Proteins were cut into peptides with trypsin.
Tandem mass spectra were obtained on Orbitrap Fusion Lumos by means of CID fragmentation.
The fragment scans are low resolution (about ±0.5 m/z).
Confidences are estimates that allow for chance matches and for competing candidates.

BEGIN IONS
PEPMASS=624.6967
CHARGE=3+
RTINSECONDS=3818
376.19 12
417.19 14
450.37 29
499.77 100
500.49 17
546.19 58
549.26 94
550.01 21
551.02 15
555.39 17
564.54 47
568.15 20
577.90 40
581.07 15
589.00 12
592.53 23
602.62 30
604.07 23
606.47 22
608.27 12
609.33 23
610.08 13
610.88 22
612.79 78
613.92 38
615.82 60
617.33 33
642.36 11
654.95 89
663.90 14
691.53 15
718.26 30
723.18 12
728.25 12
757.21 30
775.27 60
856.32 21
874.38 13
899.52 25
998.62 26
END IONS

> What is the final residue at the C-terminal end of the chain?
The residue is arginine (R).

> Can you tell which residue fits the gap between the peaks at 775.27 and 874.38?
They sit 99.11 apart, and that matches valine (V) (residue mass 99.07).

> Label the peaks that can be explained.
  417.19 y3
  499.77 b8++
  546.19 y4
  549.26 b9++
  555.39 b3
  577.90 b10++
  615.82 y12++
  617.33 y5
  642.36 b4
  654.95 b12-H2O++
  663.90 b12++
  718.26 y6
  728.25 b13++
  775.27 y7
  874.38 y8
  899.52 b7
  998.62 b8

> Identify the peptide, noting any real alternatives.
(+229.16)-LLVSSIGVVGTAEQNR
Probability: 99%

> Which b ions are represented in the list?
b3, b4, b7, b8, b9, b10, b12 and b13.

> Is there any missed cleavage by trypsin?
No site was missed.

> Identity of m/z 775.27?
At m/z 775.27: y7, corresponding to the last 7 residues (GTAEQNR), charge 1+.